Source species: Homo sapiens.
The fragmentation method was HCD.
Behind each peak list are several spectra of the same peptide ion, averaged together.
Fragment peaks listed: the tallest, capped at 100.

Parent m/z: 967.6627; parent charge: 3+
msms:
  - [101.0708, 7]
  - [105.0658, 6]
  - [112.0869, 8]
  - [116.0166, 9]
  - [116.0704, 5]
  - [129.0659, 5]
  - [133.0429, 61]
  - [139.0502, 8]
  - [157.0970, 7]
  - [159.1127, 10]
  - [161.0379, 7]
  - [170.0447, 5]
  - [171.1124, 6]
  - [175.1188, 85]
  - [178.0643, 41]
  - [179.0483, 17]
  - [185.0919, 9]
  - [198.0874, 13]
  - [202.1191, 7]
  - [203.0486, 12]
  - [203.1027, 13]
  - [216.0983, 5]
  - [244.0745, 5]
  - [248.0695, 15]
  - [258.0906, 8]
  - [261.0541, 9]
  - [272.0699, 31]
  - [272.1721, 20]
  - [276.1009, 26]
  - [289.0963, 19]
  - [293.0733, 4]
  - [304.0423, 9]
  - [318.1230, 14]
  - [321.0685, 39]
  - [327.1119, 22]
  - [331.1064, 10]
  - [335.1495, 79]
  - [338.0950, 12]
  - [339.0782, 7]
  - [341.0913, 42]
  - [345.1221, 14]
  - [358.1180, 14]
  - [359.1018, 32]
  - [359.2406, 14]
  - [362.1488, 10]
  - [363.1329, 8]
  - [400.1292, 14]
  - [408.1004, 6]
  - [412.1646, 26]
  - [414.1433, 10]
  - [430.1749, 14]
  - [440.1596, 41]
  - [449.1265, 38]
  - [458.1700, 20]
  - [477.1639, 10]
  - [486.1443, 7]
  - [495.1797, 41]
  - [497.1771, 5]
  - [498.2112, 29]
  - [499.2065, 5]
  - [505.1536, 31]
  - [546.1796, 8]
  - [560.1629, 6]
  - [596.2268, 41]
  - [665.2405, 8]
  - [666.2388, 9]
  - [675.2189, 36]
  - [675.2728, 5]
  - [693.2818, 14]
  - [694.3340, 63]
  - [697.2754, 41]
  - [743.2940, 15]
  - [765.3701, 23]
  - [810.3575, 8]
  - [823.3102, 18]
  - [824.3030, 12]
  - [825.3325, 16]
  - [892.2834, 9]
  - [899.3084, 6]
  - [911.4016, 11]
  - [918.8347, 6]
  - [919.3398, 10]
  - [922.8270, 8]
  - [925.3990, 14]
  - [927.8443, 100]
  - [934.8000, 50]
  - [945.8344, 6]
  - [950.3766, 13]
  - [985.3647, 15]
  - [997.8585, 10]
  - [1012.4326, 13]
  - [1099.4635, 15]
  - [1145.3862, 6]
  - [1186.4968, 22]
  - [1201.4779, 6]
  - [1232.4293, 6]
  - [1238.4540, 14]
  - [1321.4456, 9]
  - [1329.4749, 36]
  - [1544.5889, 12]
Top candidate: C[Carbamidomethyl]GQDLC[Carbamidomethyl]QETC[Carbamidomethyl]C[Carbamidomethyl]C[Carbamidomethyl]PSC[Carbamidomethyl]C[Carbamidomethyl]QTTC[Carbamidomethyl]C[Carbamidomethyl]R (0.90)
Modified residues: carbamidomethylation on C1, carbamidomethylation on C6, carbamidomethylation on C10, carbamidomethylation on C11, carbamidomethylation on C12, carbamidomethylation on C15, carbamidomethylation on C16, carbamidomethylation on C20 and carbamidomethylation on C21; Formula: C103H169N37O43S9; Protein match: Keratin-associated protein 4-8 (KRTAP4-8, Q9BYQ9); Protein positions: 15-36; Order not shown by the fragments: C1-C12
Annotation:
101.0708,immonium Q
112.0869,immonium R-NH3
133.0429,a1
175.1188,y1
318.1230,a3
327.1119,int. C[Carbamidomethyl]PS-H2O
335.1495,y2
345.1221,int. C[Carbamidomethyl]PS
363.1329,int. TTC[Carbamidomethyl]
408.1004,int. SC[Carbamidomethyl]C[Carbamidomethyl]
449.1265,int. C[Carbamidomethyl]C[Carbamidomethyl]Q
477.1639,y3-H2O
495.1797,y3
505.1536,int. C[Carbamidomethyl]C[Carbamidomethyl]PS
596.2268,y4
665.2405,y10^2
697.2754,y5
825.3325,y6
985.3647,y7
1145.3862,y8
1232.4293,y9
1329.4749,y10